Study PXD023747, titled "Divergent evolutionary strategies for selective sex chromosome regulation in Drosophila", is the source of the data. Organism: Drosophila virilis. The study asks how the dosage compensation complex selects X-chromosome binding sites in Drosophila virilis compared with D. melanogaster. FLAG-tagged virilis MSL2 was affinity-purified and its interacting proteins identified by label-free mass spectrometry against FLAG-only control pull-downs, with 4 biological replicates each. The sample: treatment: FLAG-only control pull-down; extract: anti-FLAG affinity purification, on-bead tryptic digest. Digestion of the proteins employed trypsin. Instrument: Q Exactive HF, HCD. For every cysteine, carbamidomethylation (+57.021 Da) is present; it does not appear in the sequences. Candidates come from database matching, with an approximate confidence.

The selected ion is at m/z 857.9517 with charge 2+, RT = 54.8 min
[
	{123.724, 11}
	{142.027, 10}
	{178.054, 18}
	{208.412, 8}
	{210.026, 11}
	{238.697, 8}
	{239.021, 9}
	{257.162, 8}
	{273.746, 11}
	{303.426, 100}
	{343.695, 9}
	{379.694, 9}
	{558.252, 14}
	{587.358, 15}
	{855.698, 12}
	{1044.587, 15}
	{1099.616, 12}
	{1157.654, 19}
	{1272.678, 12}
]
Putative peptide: KGEQDIAGLTDTTIPR - 0.90
Intensity explained: 19% | Bonds covered: 3 of 15 | Protein: 40S ribosomal protein S6 (Dvir\GJ15976, B4MAT3) | Neutral mass: 1713.889 Da | Residues whose order the peaks leave open: K1-Q4, I6-D11, T12-R16
Fragment ions:
  587.358 y5
  1157.654 y11
  1272.678 y12
  558.252 b5